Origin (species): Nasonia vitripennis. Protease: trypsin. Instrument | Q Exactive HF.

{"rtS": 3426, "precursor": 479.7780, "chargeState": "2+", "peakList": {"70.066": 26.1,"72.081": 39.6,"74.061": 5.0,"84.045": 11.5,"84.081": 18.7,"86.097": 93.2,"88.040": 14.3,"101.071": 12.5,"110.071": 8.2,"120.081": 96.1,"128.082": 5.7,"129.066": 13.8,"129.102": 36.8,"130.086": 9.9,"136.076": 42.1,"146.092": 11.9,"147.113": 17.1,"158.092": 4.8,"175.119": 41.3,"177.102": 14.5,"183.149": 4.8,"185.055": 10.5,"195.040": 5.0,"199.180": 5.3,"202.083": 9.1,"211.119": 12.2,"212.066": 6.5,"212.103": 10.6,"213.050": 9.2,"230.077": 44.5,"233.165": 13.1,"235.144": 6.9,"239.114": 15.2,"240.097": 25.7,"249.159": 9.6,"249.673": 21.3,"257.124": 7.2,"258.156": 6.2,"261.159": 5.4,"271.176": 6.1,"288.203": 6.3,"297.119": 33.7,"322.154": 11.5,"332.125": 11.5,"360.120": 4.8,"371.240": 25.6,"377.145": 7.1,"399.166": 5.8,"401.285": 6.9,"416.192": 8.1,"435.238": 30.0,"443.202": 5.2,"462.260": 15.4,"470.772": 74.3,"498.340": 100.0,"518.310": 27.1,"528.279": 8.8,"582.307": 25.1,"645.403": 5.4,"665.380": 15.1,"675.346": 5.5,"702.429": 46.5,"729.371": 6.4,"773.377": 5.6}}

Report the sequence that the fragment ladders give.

The neutral mass of the precursor (m/z 479.7780, 2+) is 957.541 Da.

From a start of water plus a proton (19.018), the y ions read from the C-terminal end:
y1 175.119: +156.101 = R
y2 288.203: +113.084 = L/I
y3 401.285: +113.082 = L/I
y4 498.340: +97.055 = P
y5 645.403: +147.063 = F
y6 702.429: +57.026 = G
Going from the last y ion to the whole peptide (MH+): 256.12 = tentatively Q + Q

Reading, N- to C-terminus: <256.12>GFPLLR (unresolved stretches are given as masses). L stands for leucine or isoleucine, which have the same mass.

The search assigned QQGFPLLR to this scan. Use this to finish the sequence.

Gap 256.12 -> QQ (256.117)
Its calculated mass is 957.540 Da, and the precursor gives 957.541.

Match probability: 99%
Peaks accounted for:
ion	m/z
immonium P	70.066
immonium Q-NH3	84.045
immonium L/I	86.097
a1	101.071
immonium F	120.081
y1-NH3	158.092
y1	175.119
b2-H2O	239.114
b2-NH3	240.097
y4++	249.673
b2	257.124
y2-NH3	271.176
y2	288.203
b3-NH3	297.119
y3	401.285
b4-H2O	443.202
p-H2O++	470.772
y4	498.340
y5	645.403
y6	702.429